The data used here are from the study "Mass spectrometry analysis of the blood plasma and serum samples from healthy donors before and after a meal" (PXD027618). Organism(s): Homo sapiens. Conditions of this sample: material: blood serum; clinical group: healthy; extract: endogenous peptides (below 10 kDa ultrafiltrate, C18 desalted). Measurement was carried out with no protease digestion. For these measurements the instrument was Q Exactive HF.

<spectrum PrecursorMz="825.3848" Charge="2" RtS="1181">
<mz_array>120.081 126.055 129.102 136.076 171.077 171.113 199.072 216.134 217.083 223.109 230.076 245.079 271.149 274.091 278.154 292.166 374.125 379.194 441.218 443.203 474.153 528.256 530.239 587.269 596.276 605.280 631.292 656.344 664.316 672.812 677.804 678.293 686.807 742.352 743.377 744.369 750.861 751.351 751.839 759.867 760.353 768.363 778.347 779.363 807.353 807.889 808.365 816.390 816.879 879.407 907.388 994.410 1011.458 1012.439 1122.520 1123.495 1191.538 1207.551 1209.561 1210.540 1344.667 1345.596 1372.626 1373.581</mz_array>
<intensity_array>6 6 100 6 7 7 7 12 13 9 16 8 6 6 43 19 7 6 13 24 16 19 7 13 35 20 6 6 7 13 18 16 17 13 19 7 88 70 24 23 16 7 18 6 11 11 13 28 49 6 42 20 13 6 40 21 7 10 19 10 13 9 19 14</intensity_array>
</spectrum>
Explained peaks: 278.154 = y2 +KM, 441.218 = y3 +Y, 528.256 = y4 +S, 656.344 = y5 +K, 743.377 = y6 +S, 1207.551 = y10, 768.363 = y13(2+) +RGD, 271.149 = b2 +NR, 443.203 = b4 +GD, 530.239 = b5 +S, 631.292 = b6 +T, 778.347 = b7 +F, 907.388 = b8 +E, 994.410 = b9 +S, 1122.520 = b10 +K, 1209.561 = b11 +S, 605.280 = b11(2+), 1372.626 = b12 +Y, 686.807 = b12(2+), 750.861 = b13(2+) +K, 1191.538 = b11-18, 596.276 = b11-18(2+), 677.804 = b12-18(2+), 678.293 = b12-17(2+), 742.352 = b13-17(2+), 816.390 = prec-18(2+), 816.879 = prec-17(2+), 199.072 = int. ES-18, 216.134 = int. SK, 217.083 = int. ES, 292.166 = int. YK, 120.081 = imm. F, 136.076 = imm. Y
Call: NRGDSTFESKSYKM (99%)
Modifications: none; Elemental formula: C69H108N20O25S; Calculated mass: 1648.7515 Da; Error: +2.1 ppm; Intensity explained: 58%; Bond coverage: 12 of 13; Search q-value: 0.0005; Species: Homo sapiens